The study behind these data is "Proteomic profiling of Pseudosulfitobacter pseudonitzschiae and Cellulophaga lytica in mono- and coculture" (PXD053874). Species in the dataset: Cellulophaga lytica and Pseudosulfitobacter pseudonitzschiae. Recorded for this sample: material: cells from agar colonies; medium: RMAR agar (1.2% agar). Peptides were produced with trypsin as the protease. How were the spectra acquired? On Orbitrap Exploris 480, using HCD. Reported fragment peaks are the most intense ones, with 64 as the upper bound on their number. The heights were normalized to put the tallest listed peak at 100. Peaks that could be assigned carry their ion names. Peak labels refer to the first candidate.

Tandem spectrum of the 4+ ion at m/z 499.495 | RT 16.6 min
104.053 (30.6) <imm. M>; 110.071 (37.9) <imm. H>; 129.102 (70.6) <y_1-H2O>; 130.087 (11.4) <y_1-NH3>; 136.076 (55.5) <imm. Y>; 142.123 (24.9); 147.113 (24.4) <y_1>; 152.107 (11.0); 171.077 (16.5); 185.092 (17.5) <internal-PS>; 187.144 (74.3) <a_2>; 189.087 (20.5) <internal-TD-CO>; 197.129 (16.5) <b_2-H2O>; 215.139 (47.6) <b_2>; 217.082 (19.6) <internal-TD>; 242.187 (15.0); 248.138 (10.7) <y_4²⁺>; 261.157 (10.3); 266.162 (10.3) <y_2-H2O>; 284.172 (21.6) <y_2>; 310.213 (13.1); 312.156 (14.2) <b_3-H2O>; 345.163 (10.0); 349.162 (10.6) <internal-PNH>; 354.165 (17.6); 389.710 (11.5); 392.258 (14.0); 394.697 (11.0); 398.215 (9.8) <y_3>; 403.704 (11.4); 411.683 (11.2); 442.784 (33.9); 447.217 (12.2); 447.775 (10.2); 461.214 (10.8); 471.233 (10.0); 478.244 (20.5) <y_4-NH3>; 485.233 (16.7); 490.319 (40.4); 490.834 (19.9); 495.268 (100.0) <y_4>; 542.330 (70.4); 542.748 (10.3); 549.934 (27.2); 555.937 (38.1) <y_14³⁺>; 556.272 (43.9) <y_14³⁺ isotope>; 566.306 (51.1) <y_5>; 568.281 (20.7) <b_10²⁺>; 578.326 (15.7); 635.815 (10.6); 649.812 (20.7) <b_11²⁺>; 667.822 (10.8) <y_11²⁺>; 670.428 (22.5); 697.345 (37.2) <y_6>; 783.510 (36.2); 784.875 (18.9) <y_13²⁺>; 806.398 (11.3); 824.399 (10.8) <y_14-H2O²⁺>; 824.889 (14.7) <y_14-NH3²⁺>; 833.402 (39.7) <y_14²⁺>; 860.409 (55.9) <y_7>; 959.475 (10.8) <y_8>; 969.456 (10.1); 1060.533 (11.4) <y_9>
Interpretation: LTDPSFHHTVYMAPNHK
Reliability: 0.99
Modified residues: none
Molecular formula: C90H131N25O25S
Calculated monoisotopic mass: 1993.9469 Da
Explained intensity: 65%
Protein match: Dipeptidyl-peptidase IV (Celly_3275, F0RF75)